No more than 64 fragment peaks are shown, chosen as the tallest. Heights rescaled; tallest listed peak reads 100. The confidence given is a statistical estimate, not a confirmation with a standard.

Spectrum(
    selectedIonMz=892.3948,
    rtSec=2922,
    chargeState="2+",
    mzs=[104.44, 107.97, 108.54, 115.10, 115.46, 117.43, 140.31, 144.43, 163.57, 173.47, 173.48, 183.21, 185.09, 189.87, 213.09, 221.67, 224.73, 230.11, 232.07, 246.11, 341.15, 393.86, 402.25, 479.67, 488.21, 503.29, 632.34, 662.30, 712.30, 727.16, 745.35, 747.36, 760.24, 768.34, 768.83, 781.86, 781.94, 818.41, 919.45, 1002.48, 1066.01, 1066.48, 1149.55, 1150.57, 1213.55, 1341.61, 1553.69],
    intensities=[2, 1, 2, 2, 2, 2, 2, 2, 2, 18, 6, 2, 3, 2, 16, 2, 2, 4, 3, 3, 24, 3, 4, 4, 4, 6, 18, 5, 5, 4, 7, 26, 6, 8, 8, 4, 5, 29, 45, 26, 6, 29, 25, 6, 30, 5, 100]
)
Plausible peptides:
1. ETPDQFM[Oxidation]TADETRNL (confidence 99%)
Modifications: oxidation on M7 | Formula: C73H114N20O30S | Monoisotopic mass: 1782.7730 Da | Explained intensity: 73% | Bonds covered: 9 of 14 | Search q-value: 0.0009 | Protein: CD44 antigen (CD44, P16070) | Residues: 719-733 | Taxon: Homo sapiens | Observed mass: 1782.775 Da
Peak identities: 1553.69 is y13 | 919.45 is y8 | 1213.55 is y10 | 1066.48 is y9 | 1002.48 is y9-CH4SO | 747.36 is y6 | 1149.55 is y10-CH4SO | 341.15 is internal PDQ | 632.34 is y5 | 213.09 is b2-H2O | 768.34 is y13-H2O^2 | 768.83 is y13-NH3^2 | 503.29 is y4 | 1341.61 is y11 | 662.30 is y11-H2O^2 | 488.21 is internal PDQF | 402.25 is y3

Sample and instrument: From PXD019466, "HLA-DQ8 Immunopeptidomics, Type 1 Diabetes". Sample species: Homo sapiens. Peptides presented by HLA-DQ8 were immunopurified from one EBV-transformed B lymphoblastoid cell line to identify linear, spliced and modified peptides. The design is a single sample split into HPLC fractions, with no comparison between conditions. Experimental condition: material: B lymphoblastoid cells (EBV-transformed), HLA-DQ8 immunopurified peptides; extract: anti-HLA-DQ immunoaffinity, acid elution. Which protease was used? None; the peptides were measured undigested. The instrument used was Orbitrap Fusion.